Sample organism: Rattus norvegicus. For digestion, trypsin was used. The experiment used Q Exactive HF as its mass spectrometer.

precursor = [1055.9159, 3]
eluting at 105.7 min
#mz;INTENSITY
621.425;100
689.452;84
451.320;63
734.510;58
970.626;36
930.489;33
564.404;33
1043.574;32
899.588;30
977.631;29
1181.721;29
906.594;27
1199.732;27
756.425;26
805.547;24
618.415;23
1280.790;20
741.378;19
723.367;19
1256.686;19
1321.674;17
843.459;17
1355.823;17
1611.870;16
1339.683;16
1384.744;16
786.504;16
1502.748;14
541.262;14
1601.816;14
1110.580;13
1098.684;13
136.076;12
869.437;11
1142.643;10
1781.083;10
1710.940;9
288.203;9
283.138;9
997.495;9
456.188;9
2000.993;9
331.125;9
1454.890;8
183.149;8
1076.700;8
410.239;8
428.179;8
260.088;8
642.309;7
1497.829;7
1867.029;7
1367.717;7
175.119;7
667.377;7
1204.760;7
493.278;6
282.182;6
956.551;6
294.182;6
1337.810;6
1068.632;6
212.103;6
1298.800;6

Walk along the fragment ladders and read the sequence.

With a charge of 3+, the precursor at m/z 1055.9159 amounts to 3164.726 Da as a neutral molecule.

Start at 19.018 (water plus a proton) and follow the y series from the C-terminus:
y1 451.320: +432.302 = K(+304.21)
y2 564.404: +113.084 = L/I
y3 621.425: +57.021 = G
y4 734.510: +113.085 = L/I
y5 805.547: +71.037 = A
y6 906.594: +101.047 = T
y7 977.631: +71.037 = A
y8 1076.700: +99.069 = V
y ion 1204.760: +128.060 = a gap that could be Q, or A + G
Remainder from the last y ion to MH+: 1960.97 = a stretch of undetermined residues

b ions read from the N-terminal end; the starting point is a proton (1.007):
b ion 260.088: +259.081 = a gap that could be C(+57.02) + V, or M + Q
b ion 331.125: +71.037 = A
b ion 428.179: +97.054 = P
b ion 541.262: +113.083 = L/I
b ion 642.309: +101.047 = T
b ion 741.378: +99.069 = V
b ion 869.437: +128.059 = Q
b ion 997.495: +128.058 = Q
b ion 1110.580: +113.085 = L/I
b ion 1339.683: +229.103 = a gap that could be Q + T
b ion 1502.748: +163.065 = Y
b ion 1601.816: +99.068 = V

Given the precursor mass, the b ion at 1601.816 and the y ion at 1204.760 break bonds that are 360.16 apart: a stretch of undetermined residues

The steps fix (259.081 Da)APLTVQQL(229.103 Da)YV(360.16 Da)(128.060 Da)VATALGLK[TMTpro], where a mass stands for residues that they leave open. Any L could be I.

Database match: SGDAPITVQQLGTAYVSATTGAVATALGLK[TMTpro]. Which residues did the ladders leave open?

259.081: SGD, 259.080 by calculation
229.103: GTA, 229.106 by calculation
360.16: SATT, 360.164 by calculation
128.060: GA, 128.059 by calculation
Total: 3164.725 Da calculated, 3164.726 Da from the precursor.

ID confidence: 0.99
Peak labels: Imm-Y 136.076 | b3 260.088 | internal-API 282.182 | b4 331.125 | b5 428.179 | y1 451.320 | b6 541.262 | y2 564.404 | y3 621.425 | b7 642.309 | internal-PITVQQ 667.377 | b8-H2O 723.367 | y4 734.510 | b8 741.378 | y5 805.547 | b9 869.437 | y6 906.594 | y7 977.631 | b10 997.495 | y8 1076.700 | b11 1110.580 | y10 1204.760 | b14-H2O 1321.674 | b14 1339.683 | b15 1502.748 | b16 1601.816 | b21-H2O 2000.993